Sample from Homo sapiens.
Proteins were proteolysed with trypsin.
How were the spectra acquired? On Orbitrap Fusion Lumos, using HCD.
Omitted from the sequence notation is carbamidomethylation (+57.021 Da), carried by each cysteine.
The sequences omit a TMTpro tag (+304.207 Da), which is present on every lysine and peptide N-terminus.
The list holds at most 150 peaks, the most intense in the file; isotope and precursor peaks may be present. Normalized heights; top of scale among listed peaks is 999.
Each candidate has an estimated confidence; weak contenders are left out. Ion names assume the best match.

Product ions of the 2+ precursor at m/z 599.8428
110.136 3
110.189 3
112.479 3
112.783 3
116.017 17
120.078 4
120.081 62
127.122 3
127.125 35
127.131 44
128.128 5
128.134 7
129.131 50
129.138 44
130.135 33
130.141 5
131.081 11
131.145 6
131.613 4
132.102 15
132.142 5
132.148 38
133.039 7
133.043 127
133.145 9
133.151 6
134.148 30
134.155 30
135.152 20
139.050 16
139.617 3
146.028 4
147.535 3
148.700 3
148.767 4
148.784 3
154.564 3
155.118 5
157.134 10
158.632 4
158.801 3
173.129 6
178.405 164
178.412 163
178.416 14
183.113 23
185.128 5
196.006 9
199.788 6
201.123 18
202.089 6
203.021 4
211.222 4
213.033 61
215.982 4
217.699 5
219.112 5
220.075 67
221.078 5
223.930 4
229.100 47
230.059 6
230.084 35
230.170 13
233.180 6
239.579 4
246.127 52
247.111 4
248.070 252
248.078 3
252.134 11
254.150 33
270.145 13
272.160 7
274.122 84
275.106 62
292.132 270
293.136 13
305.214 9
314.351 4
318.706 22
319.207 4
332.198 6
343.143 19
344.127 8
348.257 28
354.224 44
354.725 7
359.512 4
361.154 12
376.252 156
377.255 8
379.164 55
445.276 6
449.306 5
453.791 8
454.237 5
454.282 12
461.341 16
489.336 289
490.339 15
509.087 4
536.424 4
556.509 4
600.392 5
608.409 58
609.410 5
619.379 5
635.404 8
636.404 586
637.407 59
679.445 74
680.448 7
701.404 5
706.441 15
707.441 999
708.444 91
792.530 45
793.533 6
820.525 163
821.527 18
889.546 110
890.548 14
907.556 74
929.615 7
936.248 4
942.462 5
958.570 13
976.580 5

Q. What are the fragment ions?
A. 292.132 (y2), 379.164 (y3), 376.252 (b1), 489.336 (b2), 636.404 (b3), 707.441 (b4), 820.525 (b5), 907.556 (b6), 274.122 (y2-H2O), 361.154 (y3-H2O), 889.546 (b6-H2O), 348.257 (a1), 461.341 (a2), 608.409 (a3), 679.445 (a4), 792.530 (a5), 157.134 (internal-AI-CO), 173.129 (internal-IS-CO), 183.113 (internal-IS-H2O), 185.128 (internal-AI), 201.123 (internal-IS), 219.112 (internal-FA), 220.075 (internal-SC-CO), 230.059 (internal-SC-H2O), 248.070 (internal-SC), 254.150 (internal-AIS-H2O), 272.160 (internal-AIS), 332.198 (internal-LFA), 120.081 (imm F), 133.043 (imm C(cam)), 305.214 (tag ion), 127.122 (tag reporter), 127.125 (tag reporter), 127.131 (tag reporter), 128.128 (tag reporter), 128.134 (tag reporter), 129.131 (tag reporter), 129.138 (tag reporter), 130.135 (tag reporter), 130.141 (tag reporter), 131.145 (tag reporter), 132.142 (tag reporter), 132.148 (tag reporter), 133.145 (tag reporter), 133.151 (tag reporter), 134.148 (tag reporter), 134.155 (tag reporter), 135.152 (tag reporter), 221.078 (internal-SC-CO+i), 293.136 (y2+i), 377.255 (b1+i), 490.339 (b2+i), 609.410 (a3+i), 637.407 (b3+i), 680.448 (a4+i), 708.444 (b4+i), 793.533 (a5+i), 821.527 (b5+i), 890.548 (b6-H2O+i)

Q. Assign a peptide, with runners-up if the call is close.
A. ALFAISCL
Estimated confidence: confident, 99%
Other candidates: none